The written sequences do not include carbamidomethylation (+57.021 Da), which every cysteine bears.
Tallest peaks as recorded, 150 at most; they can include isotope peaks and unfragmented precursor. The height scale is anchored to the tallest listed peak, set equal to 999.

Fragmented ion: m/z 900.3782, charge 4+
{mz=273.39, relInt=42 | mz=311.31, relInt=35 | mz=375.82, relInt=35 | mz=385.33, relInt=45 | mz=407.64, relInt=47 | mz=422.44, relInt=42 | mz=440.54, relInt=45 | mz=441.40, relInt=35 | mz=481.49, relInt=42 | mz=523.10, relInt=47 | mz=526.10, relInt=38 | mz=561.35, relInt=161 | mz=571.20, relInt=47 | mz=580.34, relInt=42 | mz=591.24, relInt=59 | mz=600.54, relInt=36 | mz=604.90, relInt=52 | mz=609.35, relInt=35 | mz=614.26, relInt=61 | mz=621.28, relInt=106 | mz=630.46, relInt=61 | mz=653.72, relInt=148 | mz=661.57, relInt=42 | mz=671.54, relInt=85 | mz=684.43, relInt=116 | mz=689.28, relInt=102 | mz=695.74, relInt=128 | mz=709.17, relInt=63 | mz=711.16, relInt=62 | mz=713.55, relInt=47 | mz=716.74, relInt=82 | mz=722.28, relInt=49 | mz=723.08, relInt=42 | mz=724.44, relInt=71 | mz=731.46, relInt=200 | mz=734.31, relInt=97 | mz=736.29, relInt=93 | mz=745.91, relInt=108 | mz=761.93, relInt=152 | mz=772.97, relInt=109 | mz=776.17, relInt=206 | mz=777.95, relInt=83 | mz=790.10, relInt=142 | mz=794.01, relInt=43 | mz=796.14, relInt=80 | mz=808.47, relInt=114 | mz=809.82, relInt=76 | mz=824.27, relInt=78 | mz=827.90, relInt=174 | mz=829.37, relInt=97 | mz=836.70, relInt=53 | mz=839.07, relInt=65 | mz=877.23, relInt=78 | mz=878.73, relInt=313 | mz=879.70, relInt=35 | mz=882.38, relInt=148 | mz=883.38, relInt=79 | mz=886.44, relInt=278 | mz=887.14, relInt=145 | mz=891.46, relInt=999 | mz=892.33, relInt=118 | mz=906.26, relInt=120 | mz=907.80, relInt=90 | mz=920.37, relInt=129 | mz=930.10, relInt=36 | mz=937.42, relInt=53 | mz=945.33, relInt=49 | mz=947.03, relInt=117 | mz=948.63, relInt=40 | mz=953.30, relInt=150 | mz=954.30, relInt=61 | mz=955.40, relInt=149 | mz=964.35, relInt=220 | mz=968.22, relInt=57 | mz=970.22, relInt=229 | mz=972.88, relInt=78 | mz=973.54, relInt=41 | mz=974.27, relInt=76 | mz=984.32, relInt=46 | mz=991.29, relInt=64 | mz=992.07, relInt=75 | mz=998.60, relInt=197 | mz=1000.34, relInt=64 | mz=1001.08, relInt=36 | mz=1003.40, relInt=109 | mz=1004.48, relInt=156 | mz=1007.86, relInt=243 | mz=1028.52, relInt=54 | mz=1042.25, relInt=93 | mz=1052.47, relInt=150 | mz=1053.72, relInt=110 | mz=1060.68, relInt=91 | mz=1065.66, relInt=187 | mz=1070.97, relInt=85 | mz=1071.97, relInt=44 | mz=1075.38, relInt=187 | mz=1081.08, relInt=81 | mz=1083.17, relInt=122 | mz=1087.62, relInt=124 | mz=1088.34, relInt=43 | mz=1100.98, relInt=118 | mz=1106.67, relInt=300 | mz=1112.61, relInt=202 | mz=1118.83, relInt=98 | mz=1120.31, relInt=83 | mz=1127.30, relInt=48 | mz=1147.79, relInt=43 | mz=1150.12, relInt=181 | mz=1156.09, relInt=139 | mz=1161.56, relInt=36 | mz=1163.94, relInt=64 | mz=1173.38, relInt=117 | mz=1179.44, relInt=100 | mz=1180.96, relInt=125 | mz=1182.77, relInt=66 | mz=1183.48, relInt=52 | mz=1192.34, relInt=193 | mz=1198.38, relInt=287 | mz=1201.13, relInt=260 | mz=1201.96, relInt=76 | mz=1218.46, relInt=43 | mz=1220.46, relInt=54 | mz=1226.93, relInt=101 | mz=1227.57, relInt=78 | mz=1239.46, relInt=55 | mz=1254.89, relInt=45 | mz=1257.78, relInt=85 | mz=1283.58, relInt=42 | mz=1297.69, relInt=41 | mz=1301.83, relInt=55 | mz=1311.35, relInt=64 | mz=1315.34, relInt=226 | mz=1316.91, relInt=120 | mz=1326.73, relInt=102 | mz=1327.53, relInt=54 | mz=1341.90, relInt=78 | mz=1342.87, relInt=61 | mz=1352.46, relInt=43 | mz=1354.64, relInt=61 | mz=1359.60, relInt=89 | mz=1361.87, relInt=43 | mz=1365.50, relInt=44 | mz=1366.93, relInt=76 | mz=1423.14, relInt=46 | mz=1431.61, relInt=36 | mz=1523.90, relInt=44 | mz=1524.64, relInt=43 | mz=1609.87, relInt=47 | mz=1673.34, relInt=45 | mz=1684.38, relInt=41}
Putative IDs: {"NMLSYDFDLVGSDQSDPNTNSTNLFSDDTDDR": "90%"}
Chemical formula: C148H220N40O63S; Mass error: -3.5 ppm; Bond coverage: 9 of 31; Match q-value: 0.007; Residues the ladder does not order: N1-Y5, F7-V10, G11-Q14, P17-L24, F25-S26, D28-R32
Interpreted peaks: 1198.38: b10; 1201.13: y22^2; 1007.86: y18^2; 970.22: y8; 1315.34: b24^2; 964.35: y17^2; 998.60: y18-18^2; 953.30: y8-17; 906.26: y16^2; 621.28: y5; 1179.44: y10-18; 736.29: y6; 724.44: b6; 954.30: y8-17+i; 591.24: b5-18; 609.35: b5

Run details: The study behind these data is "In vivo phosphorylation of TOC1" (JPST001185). Species sampled: Arabidopsis thaliana. Myc-tagged TOC1 N-terminus transiently expressed in tobacco leaves, anti-Myc immunoprecipitation, SDS-PAGE, in-gel digestion of bands, LC-MS/MS on LTQ Orbitrap for phosphosite identification. Sample details: material: leaf; extract: anti-Myc immunoprecipitate, SDS-PAGE gel band. Protein digestion was performed with trypsin. The measurements used LTQ Orbitrap as the mass spectrometer and CID for fragmentation. The fragment scans are low resolution (about ±0.5 m/z).